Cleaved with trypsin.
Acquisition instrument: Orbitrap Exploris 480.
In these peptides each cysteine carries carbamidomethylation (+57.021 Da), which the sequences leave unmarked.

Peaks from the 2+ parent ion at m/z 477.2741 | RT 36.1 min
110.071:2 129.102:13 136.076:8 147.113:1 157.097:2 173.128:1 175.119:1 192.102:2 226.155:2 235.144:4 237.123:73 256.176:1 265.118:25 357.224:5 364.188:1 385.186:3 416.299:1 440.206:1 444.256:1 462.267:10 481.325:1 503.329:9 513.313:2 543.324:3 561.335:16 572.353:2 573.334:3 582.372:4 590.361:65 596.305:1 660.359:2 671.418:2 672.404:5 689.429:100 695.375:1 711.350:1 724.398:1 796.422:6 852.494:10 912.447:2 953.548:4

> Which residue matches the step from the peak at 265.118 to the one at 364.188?
Peak-to-peak difference 99.070; matches valine (V), residue mass 99.068.

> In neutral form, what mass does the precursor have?
952.534 Da = 2 × (m/z − 1.00728).

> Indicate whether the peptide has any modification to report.
Modifications to report: none.

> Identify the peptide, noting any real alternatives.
{"TYVSSIRK": "99%"}

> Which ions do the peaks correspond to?
147.113 is y1; 416.299 is y3; 503.329 is y4; 590.361 is y5; 689.429 is y6; 852.494 is y7; 265.118 is b2; 364.188 is b3; 129.102 is y1-H2O; 572.353 is y5-H2O; 573.334 is y5-NH3; 671.418 is y6-H2O; 672.404 is y6-NH3; 237.123 is a2; 357.224 is int SIR; 444.256 is int SSIR; 136.076 is Y immonium

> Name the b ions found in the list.
b2 and b3.

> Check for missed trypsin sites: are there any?
Total missed: 1 (after R7).

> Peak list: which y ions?
y1, y3, y4, y5, y6 and y7.